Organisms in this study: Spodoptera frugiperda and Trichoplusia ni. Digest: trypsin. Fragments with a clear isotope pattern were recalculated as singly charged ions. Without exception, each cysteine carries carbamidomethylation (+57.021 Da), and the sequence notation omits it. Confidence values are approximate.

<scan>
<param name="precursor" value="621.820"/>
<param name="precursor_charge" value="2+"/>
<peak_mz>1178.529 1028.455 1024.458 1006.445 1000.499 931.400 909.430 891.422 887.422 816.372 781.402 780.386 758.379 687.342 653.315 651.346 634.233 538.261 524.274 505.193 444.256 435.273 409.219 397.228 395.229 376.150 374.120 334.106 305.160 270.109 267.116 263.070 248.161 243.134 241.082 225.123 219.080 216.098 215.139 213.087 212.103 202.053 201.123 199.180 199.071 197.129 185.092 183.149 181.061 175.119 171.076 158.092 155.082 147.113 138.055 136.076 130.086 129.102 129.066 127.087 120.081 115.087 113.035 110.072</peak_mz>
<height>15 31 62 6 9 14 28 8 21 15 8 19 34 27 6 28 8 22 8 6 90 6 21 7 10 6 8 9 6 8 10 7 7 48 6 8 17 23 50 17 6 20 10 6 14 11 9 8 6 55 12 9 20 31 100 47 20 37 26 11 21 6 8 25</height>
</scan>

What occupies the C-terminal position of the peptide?
R, that is, arginine.

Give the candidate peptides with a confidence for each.
ELLEAGADPTAR
ID confidence: 0.99

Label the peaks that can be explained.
{"y4": 444.256, "y1": 175.119, "a2": 215.139, "b2": 243.134, "y8": 758.379, "y7": 687.342, "y9": 887.422, "y10": 1000.499, "y1-17": 158.092, "b2-18": 225.123}

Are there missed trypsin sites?
There are none.

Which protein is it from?
Caseinolytic peptidase B protein homolog isoform X1 (LOC118263359, A0A2H1WSK3, Spodoptera frugiperda), residues 209 to 220.